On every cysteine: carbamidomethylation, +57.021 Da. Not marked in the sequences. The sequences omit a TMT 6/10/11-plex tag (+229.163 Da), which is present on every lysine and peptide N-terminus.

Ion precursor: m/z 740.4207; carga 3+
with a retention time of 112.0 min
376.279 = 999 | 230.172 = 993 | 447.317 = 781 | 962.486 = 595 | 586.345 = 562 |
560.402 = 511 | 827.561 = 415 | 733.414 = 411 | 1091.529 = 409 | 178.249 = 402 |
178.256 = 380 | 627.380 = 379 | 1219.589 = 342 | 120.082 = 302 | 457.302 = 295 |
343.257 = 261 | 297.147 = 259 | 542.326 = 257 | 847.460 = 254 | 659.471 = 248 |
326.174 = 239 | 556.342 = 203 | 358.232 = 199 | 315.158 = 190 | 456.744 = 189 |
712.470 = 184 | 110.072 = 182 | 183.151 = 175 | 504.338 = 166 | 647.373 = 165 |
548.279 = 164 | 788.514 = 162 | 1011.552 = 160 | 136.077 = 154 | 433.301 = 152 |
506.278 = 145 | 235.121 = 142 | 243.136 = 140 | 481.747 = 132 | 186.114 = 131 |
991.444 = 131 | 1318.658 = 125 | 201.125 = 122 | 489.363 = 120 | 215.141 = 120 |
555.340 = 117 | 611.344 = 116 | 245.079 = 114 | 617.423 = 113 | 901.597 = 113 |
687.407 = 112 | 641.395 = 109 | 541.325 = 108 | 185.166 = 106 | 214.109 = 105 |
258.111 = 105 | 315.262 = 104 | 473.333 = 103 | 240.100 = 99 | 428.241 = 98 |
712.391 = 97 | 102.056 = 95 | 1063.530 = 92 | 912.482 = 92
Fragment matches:
376.279 y1 +K
447.317 y2 +A
560.402 y3 +L
659.471 y4 +V
788.514 y5 +E
901.597 y6 +I
358.232 b1 +Q
457.302 b2 +V
586.345 b3 +E
733.414 b4 +F
847.460 b5 +N
962.486 b6 +D
1091.529 b7 +E
1219.589 b8 +Q
1318.658 b9 +V
1063.530 a7
215.141 int IE-CO
240.100 int EQ-H2O
243.136 int IE
245.079 int DE
258.111 int EQ
102.056 E immonium
120.082 F immonium
230.172 whole tag
Plausible peptides:
#1 QVEFNDEQVIEVLAK (very high, 99%)
Share of listed intensity explained: 54%
Backbone bonds with an ion: 14 of 14
Protein match: GatB/YqeY domain-containing protein (Dhaf_4291, B8FUM6)
Position in protein: 43-57

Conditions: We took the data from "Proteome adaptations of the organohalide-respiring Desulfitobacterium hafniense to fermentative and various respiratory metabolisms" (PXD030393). This sample is of Desulfitobacterium hafniense DCB-2 origin. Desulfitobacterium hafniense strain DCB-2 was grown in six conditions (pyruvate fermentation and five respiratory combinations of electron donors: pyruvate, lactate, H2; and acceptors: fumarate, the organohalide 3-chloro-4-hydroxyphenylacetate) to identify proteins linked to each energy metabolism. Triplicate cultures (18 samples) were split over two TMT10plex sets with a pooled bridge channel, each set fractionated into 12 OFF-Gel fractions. The sample: strain: DCB-2; material: cells; extract: OFF-Gel peptide fraction; fraction: 01. Proteins were digested with trypsin. Instrument = Orbitrap Fusion Lumos; fragmentation = HCD.